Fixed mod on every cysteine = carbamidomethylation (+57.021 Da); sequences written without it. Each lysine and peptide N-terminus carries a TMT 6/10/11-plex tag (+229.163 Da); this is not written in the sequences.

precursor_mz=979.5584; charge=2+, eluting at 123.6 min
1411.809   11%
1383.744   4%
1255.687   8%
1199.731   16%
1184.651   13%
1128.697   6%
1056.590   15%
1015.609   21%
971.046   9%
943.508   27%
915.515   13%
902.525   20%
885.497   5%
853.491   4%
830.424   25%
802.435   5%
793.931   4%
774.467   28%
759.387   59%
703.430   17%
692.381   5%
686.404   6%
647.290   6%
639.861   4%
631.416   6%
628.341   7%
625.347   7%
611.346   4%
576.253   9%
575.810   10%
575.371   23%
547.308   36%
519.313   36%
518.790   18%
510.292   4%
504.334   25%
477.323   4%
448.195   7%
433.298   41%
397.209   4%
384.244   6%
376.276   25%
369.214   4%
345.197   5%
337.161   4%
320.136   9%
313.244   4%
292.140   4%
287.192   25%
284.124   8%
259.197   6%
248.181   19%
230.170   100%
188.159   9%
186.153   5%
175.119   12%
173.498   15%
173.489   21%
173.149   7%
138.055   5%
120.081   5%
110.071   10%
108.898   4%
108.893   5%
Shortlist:
* GPYPDAILQAQAAGK | confident
Modified residues: only the fixed ones; Matched intensity: 73%; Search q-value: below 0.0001; Observed mass: 1957.102 Da; Order not fixed by the main ion series: P4-D5
Fragment ions: 376.276 y1, 433.298 y2, 504.334 y3, 575.371 y4, 703.430 y5, 774.467 y6, 902.525 y7, 1015.609 y8, 1128.697 y9, 1199.731 y10, 1411.809 y12, 287.192 b1, 384.244 b2, 547.308 b3, 759.387 b5, 830.424 b6, 943.508 b7, 1056.590 b8, 1184.651 b9, 1255.687 b10, 1383.744 b11, 686.404 y5-17, 885.497 y7-17, 259.197 a1, 519.313 a3, 802.435 a6, 915.515 a7, 971.046 precursor-17^2, 284.124 int(PDA), 397.209 int(PDAI), 510.292 int(PDAIL), 230.170 intact tag

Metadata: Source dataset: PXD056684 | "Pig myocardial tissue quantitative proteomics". Sample organism: Sus scrofa domesticus. Protease for the digest: trypsin. The mass spectrometer used was Orbitrap Fusion, with HCD as the fragmentation method.